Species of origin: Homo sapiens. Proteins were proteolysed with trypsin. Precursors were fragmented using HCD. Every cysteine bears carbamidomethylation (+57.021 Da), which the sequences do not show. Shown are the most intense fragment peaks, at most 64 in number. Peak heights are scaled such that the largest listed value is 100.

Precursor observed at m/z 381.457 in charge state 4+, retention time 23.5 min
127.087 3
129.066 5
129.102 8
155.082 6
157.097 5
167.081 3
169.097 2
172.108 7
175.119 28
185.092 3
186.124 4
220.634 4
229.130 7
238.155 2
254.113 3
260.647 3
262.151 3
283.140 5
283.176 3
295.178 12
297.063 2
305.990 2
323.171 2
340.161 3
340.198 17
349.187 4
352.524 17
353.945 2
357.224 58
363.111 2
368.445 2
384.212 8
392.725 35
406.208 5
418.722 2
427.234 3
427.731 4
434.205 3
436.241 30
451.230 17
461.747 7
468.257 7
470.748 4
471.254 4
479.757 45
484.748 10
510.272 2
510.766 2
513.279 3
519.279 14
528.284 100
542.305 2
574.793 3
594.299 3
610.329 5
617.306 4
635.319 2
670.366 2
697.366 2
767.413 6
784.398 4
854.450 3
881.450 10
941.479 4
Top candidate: KGPGQPSSPQRLDR [firm]
Molecular formula: C63H107N23O21; Share of listed intensity explained: 69%; Backbone bonds with an ion: 8 of 13
What each peak is: 127.087 [GP-CO internal], 155.082 [GP internal], 157.097 [PS-CO internal], 167.081 [PS-H2O internal], 169.097 [b2-NH3], 175.119 [y1], 185.092 [PS internal], 186.124 [b2], 262.151 [y6^3+], 283.140 [PGQ internal], 283.176 [b3], 323.171 [b4-NH3], 340.161 [GPGQ internal], 340.198 [b4], 352.524 [y9^3+], 384.212 [y6-NH3^2+], 392.725 [y6^2+], 427.234 [y7-H2O^2+], 427.731 [y7-NH3^2+], 436.241 [y7^2+], 451.230 [b5-NH3], 468.257 [b5], 470.748 [y8-H2O^2+], 471.254 [y8-H2O^2+ 13C], 479.757 [y8^2+], 513.279 [QRLD internal], 519.279 [y9-H2O^2+], 528.284 [y9^2+], 542.305 [y4-NH3], 610.329 [PQRLD internal], 635.319 [b7-NH3], 670.366 [y5-NH3], 767.413 [y6-NH3], 854.450 [y7-NH3], 941.479 [y8-NH3]